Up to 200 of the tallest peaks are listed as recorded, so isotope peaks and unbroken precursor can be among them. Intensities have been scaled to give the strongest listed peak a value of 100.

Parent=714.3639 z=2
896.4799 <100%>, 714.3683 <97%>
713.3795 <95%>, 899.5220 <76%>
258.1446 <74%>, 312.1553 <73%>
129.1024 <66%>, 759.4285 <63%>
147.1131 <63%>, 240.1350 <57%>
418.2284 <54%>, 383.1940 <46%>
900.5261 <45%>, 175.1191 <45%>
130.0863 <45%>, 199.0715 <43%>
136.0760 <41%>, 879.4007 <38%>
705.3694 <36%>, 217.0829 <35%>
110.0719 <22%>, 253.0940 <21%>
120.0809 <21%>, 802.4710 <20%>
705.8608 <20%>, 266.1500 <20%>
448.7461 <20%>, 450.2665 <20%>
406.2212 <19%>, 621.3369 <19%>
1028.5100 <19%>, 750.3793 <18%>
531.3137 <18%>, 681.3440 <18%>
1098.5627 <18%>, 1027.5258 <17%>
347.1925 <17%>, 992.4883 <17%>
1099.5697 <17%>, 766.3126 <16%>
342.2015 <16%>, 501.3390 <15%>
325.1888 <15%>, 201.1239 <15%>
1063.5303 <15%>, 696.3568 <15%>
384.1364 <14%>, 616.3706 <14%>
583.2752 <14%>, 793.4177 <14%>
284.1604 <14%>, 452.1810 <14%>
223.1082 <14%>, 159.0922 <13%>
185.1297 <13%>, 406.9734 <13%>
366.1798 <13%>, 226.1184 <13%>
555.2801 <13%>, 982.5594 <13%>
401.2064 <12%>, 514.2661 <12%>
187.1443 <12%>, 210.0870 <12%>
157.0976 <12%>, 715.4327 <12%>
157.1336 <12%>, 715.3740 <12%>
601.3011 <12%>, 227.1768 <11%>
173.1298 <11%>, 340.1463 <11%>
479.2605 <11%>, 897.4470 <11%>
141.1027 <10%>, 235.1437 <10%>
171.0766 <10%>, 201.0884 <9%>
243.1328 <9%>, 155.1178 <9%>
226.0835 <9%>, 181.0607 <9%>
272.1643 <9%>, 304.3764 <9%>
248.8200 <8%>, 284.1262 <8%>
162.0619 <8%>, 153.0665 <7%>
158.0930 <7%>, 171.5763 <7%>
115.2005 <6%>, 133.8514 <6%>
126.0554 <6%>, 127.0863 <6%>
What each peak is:
896.4799,y8
714.3683,precursor++
258.1446,y2-H2O
312.1553,b3-H2O
129.1024,y1-H2O
759.4285,y7
147.1131,y1
418.2284,y4
383.1940,b4-H2O
130.0863,y1-NH3
199.0715,b2-H2O
879.4007,b8-H2O
217.0829,b2
110.0719,Imm-H
253.0940,int. HD
448.7461,y8++
531.3137,y5
1098.5627,y10
1027.5258,y9
347.1925,y3
992.4883,b9-H2O
1099.5697,y10 M+1
766.3126,b7-H2O
342.2015,int. DII
201.1239,int. SI
1063.5303,b10-H2O
384.1364,int. MHD
185.1297,int. IA
366.1798,int. HDI
401.2064,b4
514.2661,y9++
157.1336,int. IA-CO
227.1768,int. II
173.1298,int. SI-CO
340.1463,int. AMH
479.2605,int. HDII
201.0884,int. AE
Putative peptide: ESIAMHDIIAAEK
Confidence: very strong, 99%
Modifications: none
Share of listed intensity explained: 53%
Backbone bonds with an ion: 9 of 12
Observed mass: 1426.713 Da

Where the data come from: The origin of the sample is Homo sapiens. For these spectra the fragmentation method was HCD.